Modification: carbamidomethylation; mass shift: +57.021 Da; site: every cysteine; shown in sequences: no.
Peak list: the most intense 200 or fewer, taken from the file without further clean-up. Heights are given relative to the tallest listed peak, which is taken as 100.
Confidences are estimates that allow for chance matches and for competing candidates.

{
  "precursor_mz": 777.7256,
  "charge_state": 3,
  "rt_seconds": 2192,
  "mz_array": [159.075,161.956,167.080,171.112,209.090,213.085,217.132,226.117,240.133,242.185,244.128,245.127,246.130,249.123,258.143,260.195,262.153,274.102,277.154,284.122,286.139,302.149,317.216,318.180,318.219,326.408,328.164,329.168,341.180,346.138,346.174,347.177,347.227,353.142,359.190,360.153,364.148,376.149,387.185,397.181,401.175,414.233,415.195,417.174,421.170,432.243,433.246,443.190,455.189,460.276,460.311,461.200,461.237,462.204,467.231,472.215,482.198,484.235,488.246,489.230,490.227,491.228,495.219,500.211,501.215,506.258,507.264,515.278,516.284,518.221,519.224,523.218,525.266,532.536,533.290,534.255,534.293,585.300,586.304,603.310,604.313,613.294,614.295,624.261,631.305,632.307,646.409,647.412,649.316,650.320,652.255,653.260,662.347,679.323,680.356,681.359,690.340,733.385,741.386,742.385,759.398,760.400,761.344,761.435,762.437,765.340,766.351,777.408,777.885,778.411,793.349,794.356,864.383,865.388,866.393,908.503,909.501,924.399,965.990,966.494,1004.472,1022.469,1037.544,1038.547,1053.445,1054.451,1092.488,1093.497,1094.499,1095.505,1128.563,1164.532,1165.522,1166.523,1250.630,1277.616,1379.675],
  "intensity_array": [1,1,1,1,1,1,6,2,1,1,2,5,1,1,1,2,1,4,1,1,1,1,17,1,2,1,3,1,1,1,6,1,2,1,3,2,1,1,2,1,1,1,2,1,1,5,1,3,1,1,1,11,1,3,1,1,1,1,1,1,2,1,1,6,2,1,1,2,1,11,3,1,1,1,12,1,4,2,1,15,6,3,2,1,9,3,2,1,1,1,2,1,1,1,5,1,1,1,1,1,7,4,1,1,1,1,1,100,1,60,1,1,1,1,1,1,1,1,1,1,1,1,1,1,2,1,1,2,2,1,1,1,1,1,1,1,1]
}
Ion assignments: y2+ = 260.195, y3+ = 347.227, y4+ = 460.311, y6+ = 646.409, y7+ = 761.435, y8+ = 908.503, y9+ = 1037.544, b2+ = 159.075, b3+ = 274.102, b7+ = 761.344, b8+ = 924.399, b9+ = 1053.445, b10+ = 1166.523, y2-H2O+ = 242.185, b9-H2O++ = 518.221, y6+ isotope = 647.412, y7+ isotope = 762.437, y8+ isotope = 909.501, y9+ isotope = 1038.547, b9+ isotope = 1054.451
Call: SADKPDFYEIKEFDSVISLK [90%]
Molecular formula: C107H163N23O35
Calculated monoisotopic mass: 2330.1682 Da
Precursor mass error: -5.7 ppm
Share of listed intensity explained: 8%
Protein match: Phosphoribosylformylglycinamidine synthase (purL, A5FAQ1)
Location: 226-245
Organism: Flavobacterium johnsoniae
Order taken from the database: S1-A2, K4-F7, S15-V16, L19-K20

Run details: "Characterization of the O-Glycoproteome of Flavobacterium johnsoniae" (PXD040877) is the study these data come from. The sample comes from Flavobacterium johnsoniae UW101. Proteins were proteolysed with trypsin. The instrument in this experiment was Orbitrap Fusion Lumos.